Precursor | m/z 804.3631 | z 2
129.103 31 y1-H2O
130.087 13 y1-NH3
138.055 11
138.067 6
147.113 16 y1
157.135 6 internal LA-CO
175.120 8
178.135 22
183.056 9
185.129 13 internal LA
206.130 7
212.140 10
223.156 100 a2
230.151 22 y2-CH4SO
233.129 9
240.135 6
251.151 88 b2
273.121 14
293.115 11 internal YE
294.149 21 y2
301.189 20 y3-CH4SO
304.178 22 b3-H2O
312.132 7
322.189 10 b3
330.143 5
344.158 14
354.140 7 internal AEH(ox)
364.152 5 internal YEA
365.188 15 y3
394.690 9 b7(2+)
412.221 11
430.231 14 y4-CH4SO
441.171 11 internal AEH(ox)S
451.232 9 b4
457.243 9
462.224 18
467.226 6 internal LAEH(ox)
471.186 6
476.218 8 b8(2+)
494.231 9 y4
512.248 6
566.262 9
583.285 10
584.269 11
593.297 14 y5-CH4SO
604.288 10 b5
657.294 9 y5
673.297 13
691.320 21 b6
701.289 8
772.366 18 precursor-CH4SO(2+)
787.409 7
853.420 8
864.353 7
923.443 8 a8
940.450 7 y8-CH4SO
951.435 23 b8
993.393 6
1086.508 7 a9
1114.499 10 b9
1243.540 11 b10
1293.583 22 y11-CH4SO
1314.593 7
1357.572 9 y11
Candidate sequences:
1. HLAEH(ox)SPYYEAM(ox)K (prob. 75%)

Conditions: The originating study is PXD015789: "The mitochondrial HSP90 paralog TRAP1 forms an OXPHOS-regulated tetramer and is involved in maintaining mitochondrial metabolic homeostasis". The sample was taken from Homo sapiens. The sample: strain: HEK293T; material: mitochondrial lysate pull-down; treatment: bait: TRAP1 wild type. Proteolytic enzyme: trypsin. Which instrument and fragmentation? Q Exactive and HCD.